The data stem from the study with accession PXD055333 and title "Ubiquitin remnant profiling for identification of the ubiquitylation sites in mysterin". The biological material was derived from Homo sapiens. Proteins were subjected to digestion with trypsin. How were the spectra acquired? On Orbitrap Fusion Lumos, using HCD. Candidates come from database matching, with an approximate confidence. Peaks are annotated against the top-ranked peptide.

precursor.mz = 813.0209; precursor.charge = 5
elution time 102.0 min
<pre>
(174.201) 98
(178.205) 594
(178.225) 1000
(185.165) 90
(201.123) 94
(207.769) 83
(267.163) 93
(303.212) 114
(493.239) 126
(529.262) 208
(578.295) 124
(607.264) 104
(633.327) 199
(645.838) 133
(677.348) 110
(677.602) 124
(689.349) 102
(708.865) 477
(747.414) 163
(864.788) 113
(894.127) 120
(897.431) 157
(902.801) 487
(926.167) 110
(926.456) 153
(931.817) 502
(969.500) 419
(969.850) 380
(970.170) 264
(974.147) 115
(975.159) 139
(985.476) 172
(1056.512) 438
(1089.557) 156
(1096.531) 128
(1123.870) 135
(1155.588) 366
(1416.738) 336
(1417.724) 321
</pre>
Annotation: [(201.123, "internal IS"), (303.212, "y2"), (493.239, "b8^2+"), (529.262, "y4-NH3"), (578.295, "b10^2+"), (633.327, "y5"), (708.865, "y12^2+"), (902.801, "y22^3+"), (931.817, "y23^3+"), (969.500, "y24^3+"), (985.476, "b8"), (1056.512, "b9"), (1155.588, "b10"), (1416.738, "y12")]
Sequence: NNWEKEIAAVISPELEHLDK(gg)TLPTMNNLISQDKR (tentative)